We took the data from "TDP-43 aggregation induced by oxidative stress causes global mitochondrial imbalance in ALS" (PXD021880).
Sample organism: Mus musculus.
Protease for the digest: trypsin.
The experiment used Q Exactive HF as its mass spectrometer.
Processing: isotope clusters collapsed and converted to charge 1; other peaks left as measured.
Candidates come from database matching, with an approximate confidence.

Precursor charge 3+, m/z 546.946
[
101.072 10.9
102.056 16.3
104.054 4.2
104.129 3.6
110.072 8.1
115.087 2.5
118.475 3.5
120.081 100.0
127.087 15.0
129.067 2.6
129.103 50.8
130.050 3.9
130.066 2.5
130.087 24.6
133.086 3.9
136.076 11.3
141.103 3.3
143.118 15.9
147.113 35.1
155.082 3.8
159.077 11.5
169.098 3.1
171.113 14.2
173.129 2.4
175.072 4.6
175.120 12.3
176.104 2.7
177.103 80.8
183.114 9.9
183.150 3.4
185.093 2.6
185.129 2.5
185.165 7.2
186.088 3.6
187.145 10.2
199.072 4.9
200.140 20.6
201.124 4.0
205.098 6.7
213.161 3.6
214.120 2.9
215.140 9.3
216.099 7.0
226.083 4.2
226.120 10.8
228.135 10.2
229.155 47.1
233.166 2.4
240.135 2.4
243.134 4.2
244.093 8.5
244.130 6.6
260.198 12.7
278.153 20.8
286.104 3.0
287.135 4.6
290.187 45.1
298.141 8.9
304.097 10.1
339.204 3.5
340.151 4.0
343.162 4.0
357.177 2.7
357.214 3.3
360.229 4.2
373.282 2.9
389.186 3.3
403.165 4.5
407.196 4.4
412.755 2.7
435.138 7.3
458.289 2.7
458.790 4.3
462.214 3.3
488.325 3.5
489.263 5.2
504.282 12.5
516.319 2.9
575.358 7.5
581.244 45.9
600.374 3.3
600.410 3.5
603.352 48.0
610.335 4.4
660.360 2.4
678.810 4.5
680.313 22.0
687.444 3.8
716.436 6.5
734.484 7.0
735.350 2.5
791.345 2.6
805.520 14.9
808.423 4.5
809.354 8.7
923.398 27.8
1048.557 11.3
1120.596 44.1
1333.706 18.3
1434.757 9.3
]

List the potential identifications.
DKLFVINEVC[Propionamide]EMK, very likely

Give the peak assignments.
147.113 (y1 +K); 278.153 (y2 +M); 407.196 (y3 +E); 581.244 (y4 +C[Propionamide]); 680.313 (y5 +V); 809.354 (y6 +E); 923.398 (y7 +N); 244.130 (b2 +DK); 357.214 (b3 +L); 504.282 (b4 +F); 603.352 (b5 +V); 716.436 (b6 +I); 129.103 (y1-H2O); 130.087 (y1-NH3); 389.186 (y3-H2O); 791.345 (y6-H2O); 226.120 (b2-H2O); 339.204 (b3-H2O); 575.358 (a5); 343.162 (internal-NEV); 357.177 (internal-INE); 360.229 (internal-LFV); 403.165 (internal-EVC[Propionamide]); 435.138 (internal-C[Propionamide]EM); 488.325 (internal-KLFV); 102.056 (imm. E); 104.054 (imm. M); 120.081 (imm. F)

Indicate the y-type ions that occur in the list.
y1, y2, y3, y4, y5, y6 and y7.

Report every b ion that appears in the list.
b2, b3, b4, b5 and b6.

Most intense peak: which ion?
m/z 120.081 is due to imm. F, that is, the immonium ion of phenylalanine.